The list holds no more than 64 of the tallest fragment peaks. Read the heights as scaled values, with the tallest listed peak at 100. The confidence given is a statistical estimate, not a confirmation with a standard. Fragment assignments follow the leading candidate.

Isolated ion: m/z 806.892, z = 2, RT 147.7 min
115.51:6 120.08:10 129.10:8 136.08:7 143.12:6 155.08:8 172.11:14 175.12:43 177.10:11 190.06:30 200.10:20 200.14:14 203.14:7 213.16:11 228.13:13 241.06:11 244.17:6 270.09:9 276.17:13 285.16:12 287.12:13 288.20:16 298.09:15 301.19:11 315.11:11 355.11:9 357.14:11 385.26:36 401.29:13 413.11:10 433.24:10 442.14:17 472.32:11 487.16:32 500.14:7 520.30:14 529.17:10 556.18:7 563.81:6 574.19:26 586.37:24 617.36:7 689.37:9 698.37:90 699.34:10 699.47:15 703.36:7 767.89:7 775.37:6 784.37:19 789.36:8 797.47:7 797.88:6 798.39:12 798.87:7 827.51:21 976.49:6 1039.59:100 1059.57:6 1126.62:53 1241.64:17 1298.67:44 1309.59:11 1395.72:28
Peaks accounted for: 175.12 [y1 +R], 288.20 [y2 +I], 401.29 [y3 +L], 472.32 [y4 +A], 586.37 [y5 +N], 827.51 [y7 +QL], 1039.59 [y9 +PD], 520.30 [y9++], 1126.62 [y10 +S], 563.81 [y10++], 1241.64 [y11 +D], 1298.67 [y12 +G], 1395.72 [y13 +P], 698.37 [y13++], 315.11 [b2 +[Carbamidomethyl]-C[Carbamidomethyl]P], 487.16 [b4 +GD], 574.19 [b5 +S], 556.18 [b5-H2O], 190.06 [a1], 287.12 [a2], 155.08 [int PG], 200.14 [int LN-CO], 228.13 [int LN], 357.14 [int PGDS]
Rank 1: [Carbamidomethyl]-C[Carbamidomethyl]PGDSPDQLNALIR - 90%
Molecular formula: C66H109N21O24S | Calculated monoisotopic mass: 1611.7675 Da | Intensity explained: 61% | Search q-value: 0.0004 | Measured neutral mass: 1611.769 Da | Order taken from the database: P6-D7, Q8-L9

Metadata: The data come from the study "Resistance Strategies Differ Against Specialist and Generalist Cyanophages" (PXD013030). Digestion protease: trypsin. Instrument = Q Exactive; fragmentation = HCD.